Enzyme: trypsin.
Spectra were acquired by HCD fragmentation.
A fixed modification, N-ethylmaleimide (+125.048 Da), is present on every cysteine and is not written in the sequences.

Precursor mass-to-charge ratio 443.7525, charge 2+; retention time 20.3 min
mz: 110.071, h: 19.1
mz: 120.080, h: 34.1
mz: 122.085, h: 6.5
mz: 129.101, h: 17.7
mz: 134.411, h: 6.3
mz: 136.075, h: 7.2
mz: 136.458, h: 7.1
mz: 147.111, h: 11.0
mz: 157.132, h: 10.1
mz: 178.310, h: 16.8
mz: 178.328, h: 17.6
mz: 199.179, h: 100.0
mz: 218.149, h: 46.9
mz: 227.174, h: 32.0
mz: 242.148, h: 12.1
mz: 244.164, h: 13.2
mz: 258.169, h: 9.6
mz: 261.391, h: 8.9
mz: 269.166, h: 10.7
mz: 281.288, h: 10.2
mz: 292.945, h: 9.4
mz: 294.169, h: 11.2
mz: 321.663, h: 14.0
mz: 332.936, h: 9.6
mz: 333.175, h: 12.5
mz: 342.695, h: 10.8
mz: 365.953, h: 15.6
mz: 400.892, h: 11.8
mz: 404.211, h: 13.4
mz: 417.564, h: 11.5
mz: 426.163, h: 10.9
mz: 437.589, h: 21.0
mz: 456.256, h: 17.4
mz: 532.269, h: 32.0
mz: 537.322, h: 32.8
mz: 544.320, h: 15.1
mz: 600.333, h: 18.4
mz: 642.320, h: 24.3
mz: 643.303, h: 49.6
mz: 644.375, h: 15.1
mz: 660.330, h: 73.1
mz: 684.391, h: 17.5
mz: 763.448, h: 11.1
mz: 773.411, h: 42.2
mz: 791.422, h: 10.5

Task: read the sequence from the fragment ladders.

A neutral mass of 885.490 Da follows from the precursor at m/z 443.7525 with charge 2+.

y fragments, read from the C-terminus, starting with one water and one proton (19.018):
y1 147.111: +128.093 = K
y2 218.149: +71.038 = A
y3 333.175: +115.026 = D
y4 404.211: +71.036 = A
y5 532.269: +128.058 = Q
y6 660.330: +128.061 = Q
y7 773.411: +113.081 = L/I
End of the y ladder to MH+: 113.09 = L/I

It matches LLQQADAK, which is 885.492 Da by calculation. Note that the steps do not separate L from I.

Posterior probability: 99%
Peak assignments: 199.18 (a2+) | 660.33 (y6+) | 643.30 (y6-NH3+) | 218.15 (y2+) | 773.41 (y7+) | 227.17 (b2+) | 532.27 (y5+) | 642.32 (y6-H2O+) | 129.10 (y1-H2O+) | 321.66 (y6-H2O++) | 404.21 (y4+) | 333.18 (y3+) | 242.15 (internal LQ) | 147.11 (y1+)